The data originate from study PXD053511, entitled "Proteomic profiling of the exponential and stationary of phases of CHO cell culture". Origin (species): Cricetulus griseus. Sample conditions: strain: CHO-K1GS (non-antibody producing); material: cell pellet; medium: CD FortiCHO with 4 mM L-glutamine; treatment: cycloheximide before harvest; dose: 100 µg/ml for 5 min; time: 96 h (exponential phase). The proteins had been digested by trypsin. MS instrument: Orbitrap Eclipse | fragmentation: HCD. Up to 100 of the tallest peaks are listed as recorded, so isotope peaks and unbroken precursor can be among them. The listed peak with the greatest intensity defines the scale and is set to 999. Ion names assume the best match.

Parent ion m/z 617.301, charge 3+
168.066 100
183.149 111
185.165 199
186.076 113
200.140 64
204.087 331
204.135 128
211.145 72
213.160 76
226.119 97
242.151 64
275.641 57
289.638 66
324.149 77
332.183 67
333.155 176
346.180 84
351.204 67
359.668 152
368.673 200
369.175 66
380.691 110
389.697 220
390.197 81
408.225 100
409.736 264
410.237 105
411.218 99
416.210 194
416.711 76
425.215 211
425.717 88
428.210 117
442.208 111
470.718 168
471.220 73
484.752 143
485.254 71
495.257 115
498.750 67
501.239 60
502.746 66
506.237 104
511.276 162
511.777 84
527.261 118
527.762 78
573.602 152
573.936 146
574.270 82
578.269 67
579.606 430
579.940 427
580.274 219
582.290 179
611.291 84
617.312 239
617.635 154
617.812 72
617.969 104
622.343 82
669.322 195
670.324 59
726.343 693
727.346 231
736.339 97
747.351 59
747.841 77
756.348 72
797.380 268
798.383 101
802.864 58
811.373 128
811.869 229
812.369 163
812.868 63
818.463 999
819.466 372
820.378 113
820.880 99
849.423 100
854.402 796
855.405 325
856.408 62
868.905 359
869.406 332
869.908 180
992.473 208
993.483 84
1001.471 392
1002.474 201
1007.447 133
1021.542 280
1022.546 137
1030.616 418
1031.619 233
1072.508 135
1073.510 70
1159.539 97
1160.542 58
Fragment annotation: {"183.149": "a_2", "204.135": "y_2", "211.145": "b_2", "226.119": "int. PQ", "333.155": "int. FGAG", "346.180": "b_6 2+", "351.204": "y_3", "380.691": "b_7-H2O 2+", "389.697": "b_7 2+", "390.197": "b_7 2+ M+1", "408.225": "y_4", "416.210": "b_8-H2O 2+", "416.711": "b_8-H2O 2+ M+1", "425.215": "b_8 2+", "425.717": "b_8 2+ M+1", "495.257": "y_5", "498.750": "b_9 2+", "501.239": "y_11 2+", "527.261": "b_10 2+", "527.762": "b_10 2+ M+1", "578.269": "int. PQQSH", "579.606": "y_18 3+", "579.940": "y_18 3+ M+1", "580.274": "y_18 3+ M+2", "582.290": "y_6", "611.291": "precursor-H2O 3+", "669.322": "y_7", "670.324": "y_7 M+1", "726.343": "y_8", "727.346": "y_8 M+1", "747.351": "y_16-H2O 2+", "747.841": "y_16-NH3 2+", "756.348": "y_16 2+", "797.380": "y_9", "798.383": "y_9 M+1", "811.373": "y_17-H2O 2+", "811.869": "y_17-NH3 2+", "812.369": "y_17-NH3 2+ M+1", "812.868": "y_17-NH3 2+ M+2", "820.378": "y_17 2+", "820.880": "y_17 2+ M+1", "849.423": "b_8", "854.402": "y_10", "855.405": "y_10 M+1", "856.408": "y_10 M+2", "868.905": "y_18 2+", "869.406": "y_18 2+ M+1", "869.908": "y_18 2+ M+2", "1001.471": "y_11", "1002.474": "y_11 M+1", "1072.508": "y_12", "1073.510": "y_12 M+1", "1159.539": "y_13", "1160.542": "y_13 M+1"}
Ranked matches:
#1 LPQQSHSAFGAGSSSGFGK	99%
Theoretical neutral mass: 1848.8755 Da | Cleavages seen: 15 of 18 | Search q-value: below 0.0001 | Stretches of unproven order: Q4-H6, G18-K19